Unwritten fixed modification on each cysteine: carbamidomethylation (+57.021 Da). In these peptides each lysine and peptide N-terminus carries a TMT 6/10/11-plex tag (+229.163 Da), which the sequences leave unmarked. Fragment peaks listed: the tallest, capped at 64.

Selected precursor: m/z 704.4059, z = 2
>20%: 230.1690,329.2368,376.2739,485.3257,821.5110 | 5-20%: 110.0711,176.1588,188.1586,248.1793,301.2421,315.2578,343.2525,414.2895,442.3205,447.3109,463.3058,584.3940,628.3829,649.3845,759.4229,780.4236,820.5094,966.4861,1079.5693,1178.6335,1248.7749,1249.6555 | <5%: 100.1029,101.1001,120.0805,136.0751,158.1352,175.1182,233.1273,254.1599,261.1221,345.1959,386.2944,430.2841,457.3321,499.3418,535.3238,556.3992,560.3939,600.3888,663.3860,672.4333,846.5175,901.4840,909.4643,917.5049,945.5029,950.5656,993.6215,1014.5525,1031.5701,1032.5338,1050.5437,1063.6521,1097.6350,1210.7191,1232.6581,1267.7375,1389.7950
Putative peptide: VLGEMWSK, 0.99
Chemical formula: C59[13C]8H108N12[15N]2O16S
Error: -1.8 ppm
Bonds covered: 7 of 7
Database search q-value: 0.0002
Observed mass: 1406.797 Da
Residues whose order the peaks leave open: none
Fragment assignments: tag ion at 230.17, a1 at 301.24, b1 at 329.24, y1 at 376.27, b2 at 442.32, y2 at 463.31, b3 at 499.34, a4 at 600.39, b4 at 628.38, y3 at 649.38, b5 at 759.42, y4 at 780.42, y5 at 909.46, a6 at 917.50, b6 at 945.50, y6 at 966.49, b7 at 1032.53, y7 at 1079.57

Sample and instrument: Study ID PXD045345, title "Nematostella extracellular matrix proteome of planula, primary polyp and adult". Organism(s): Nematostella vectensis. Sample conditions: material: decellularized mesoglea (extracellular matrix). Protein digestion was performed with trypsin. Spectra from Q Exactive.